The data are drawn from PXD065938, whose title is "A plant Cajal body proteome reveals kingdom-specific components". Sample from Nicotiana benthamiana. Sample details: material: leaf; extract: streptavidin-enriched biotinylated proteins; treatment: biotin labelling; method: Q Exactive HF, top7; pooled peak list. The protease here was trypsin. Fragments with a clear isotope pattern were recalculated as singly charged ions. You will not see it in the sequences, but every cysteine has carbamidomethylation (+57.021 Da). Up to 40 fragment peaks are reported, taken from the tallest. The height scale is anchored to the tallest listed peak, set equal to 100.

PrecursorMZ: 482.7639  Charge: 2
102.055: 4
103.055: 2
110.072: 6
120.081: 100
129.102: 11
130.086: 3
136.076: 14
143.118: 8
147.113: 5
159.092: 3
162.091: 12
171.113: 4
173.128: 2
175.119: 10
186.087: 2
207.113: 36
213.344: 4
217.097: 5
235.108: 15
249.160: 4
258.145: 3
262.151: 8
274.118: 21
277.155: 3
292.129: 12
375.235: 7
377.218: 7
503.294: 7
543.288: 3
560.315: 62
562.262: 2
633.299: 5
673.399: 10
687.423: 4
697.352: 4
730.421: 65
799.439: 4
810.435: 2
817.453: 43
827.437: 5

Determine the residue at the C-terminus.
R, arginine.

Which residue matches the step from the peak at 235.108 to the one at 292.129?
The interval measures 57.021 and matches glycine (G), residue mass 57.021.

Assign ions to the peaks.
* 175.12 = y1 +R
* 262.15 = y2 +S
* 375.24 = y3 +I
* 503.29 = y4 +Q
* 560.32 = y5 +G
* 673.40 = y6 +L
* 730.42 = y7 +G
* 817.45 = y8 +S
* 235.11 = b2 +FS
* 292.13 = b3 +G
* 543.29 = y5-17
* 799.44 = y8-18
* 217.10 = b2-18
* 274.12 = b3-18
* 207.11 = a2
* 143.12 = internal GL-28
* 171.11 = internal GL
* 186.09 = internal GQ
* 258.15 = internal SGL
* 120.08 = F immonium

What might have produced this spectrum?
FSGLGQISR
Probability correct: 99%

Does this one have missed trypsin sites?
Missed sites: 0.

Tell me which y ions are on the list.
y1, y2, y3, y4, y5, y6, y7 and y8.

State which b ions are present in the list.
b2 and b3.

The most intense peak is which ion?
The peak at m/z 120.081 belongs to F immonium, i.e. the immonium ion of phenylalanine.